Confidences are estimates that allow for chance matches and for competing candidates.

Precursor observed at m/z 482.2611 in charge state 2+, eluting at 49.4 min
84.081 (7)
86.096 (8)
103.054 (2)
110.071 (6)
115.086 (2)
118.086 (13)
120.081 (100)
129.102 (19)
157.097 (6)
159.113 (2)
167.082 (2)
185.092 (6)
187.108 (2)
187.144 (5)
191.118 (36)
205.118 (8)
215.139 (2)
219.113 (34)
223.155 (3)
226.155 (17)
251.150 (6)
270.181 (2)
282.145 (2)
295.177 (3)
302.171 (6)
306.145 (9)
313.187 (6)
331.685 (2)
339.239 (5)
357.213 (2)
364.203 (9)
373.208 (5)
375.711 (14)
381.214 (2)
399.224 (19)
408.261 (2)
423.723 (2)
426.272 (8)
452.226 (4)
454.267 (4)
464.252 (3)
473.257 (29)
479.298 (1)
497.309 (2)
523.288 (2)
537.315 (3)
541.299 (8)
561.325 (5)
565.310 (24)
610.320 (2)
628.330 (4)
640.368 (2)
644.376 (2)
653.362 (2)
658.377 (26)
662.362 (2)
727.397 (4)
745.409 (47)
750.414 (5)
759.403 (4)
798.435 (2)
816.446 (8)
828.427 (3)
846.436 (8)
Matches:
  FASPKIDSV (99%)
Elemental formula: C44H70N10O14
Precursor mass error: +0.4 ppm
Protein match: Nuclear pore complex protein Nup153 (NUP153, P49790)
Protein's organism: Homo sapiens
Peak annotations: 120.081 imm(F) | 745.409 y7+ | 191.118 a2+ | 219.113 b2+ | 473.257 p-H2O++ | 658.377 y6+ | 226.155 int(PK) | 118.086 y1+ | 364.203 y7-H2O++ | 306.145 b3+ | 846.436 b8+ | 541.299 int(PKIDS) | 426.272 int(SPKI) | 816.446 y8+ | 86.096 imm(L/I) | 205.118 y2+ | 84.081 imm(K-NH3) | 313.187 int(SPK) | 157.097 int(SP-CO) | 185.092 int(SP) | 339.239 int(PKI) | 561.325 y5+ | 373.208 y7++ | 759.403 b7+ | 454.267 int(PKID) | 727.397 y7-H2O+ | 295.177 int(SPK-H2O) | 828.427 b8-H2O+ | 640.368 y6-H2O+ | 423.723 b8++ | 798.435 y8-H2O+ | 357.213 int(KID) | 167.082 int(SP-H2O) | 644.376 b6+ | 187.108 y2-H2O+

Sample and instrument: This sample is of Homo sapiens origin. The peptides were not produced by a protease digestion step. Spectra from Orbitrap Fusion, fragmentation method HCD.